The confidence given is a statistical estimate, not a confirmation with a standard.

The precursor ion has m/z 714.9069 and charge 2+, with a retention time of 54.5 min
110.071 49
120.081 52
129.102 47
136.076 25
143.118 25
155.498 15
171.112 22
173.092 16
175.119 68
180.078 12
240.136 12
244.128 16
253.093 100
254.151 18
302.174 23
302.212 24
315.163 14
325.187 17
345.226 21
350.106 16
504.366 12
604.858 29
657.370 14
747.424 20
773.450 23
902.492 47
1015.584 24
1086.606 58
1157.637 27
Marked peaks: 129.102: y1-H2O; 143.118: a2; 171.112: b2; 244.128: int ATA; 254.151: b3-H2O; 315.163: int ATAA; 325.187: b4-H2O; 773.450: y6; 902.492: y7; 1015.584: y8; 1086.606: y9; 1157.637: y10
Peptide call: VATAALEILRDEK [very high]
Chemical formula: C62H109N17O21
Calculated monoisotopic mass: 1427.7984 Da
Precursor error: +0.6 ppm
Matched intensity: 40%
Bonds covered: 6 of 12
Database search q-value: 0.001
From protein: Ornithine aminotransferase (PTTT1_LOCUS13714, A0A8J9SIF5)
Location: 112-124
Species: Phaeodactylum tricornutum
Order not shown by the fragments: V1-A2, I8-K13

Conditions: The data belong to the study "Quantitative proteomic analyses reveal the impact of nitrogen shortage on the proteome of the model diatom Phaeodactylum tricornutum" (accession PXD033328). Species sampled: Phaeodactylum tricornutum. Sample conditions: strain: Pt1 CCMP2561; material: cells; time: 7 days. Peptides were produced with trypsin as the protease. The peptide ions were fragmented by HCD; the mass spectrometer was Q Exactive HF.